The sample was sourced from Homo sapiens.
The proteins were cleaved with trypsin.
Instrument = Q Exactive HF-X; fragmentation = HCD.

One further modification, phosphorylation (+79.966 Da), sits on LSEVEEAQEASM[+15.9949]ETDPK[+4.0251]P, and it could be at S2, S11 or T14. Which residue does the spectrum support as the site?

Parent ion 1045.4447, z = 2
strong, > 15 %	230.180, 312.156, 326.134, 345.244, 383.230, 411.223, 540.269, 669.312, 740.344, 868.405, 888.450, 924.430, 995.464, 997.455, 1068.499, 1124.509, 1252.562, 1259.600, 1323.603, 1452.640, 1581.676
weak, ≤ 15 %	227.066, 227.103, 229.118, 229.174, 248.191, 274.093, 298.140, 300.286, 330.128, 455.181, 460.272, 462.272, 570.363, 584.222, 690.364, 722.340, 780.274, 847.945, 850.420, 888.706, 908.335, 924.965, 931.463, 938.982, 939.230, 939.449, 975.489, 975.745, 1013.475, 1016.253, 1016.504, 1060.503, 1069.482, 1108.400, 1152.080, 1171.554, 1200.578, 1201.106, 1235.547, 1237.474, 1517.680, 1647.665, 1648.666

Answer: S2 (LS[+79.9663]EVEEAQEASM[+15.9949]ETDPK[+4.0251]P). The assignment to S2 agrees with y9 at 995.464, y10 at 1124.509 and y12 at 1323.603, while the assignment to S11 does not. With the modification on S2 there is a fit to y9 at 995.464, y10 at 1124.509 and y12 at 1323.603; with it on T14 there is not.

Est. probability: 0.99
Fragment assignments: int(EV) (229.12), y2-H2O (230.18), y2 (248.19), b3-H3PO4 (312.16), int(EEA) (330.13), y3 (345.24), b4-H3PO4 (411.22), y4 (460.27), b5-H3PO4 (540.27), b6-H3PO4 (669.31), y6 (690.36), b7-H3PO4 (740.34), b8-H3PO4 (868.41), y8 (924.43), y9-CH4SO (931.46), y9 (995.46), b9-H3PO4 (997.46), y10 (1124.51), y11-NH3 (1235.55), y11 (1252.56), y12-CH4SO (1259.60), y12 (1323.60), y13 (1452.64), y14 (1581.68), b15-H3PO4 (1647.67), b15-H3PO4 isotope (1648.67)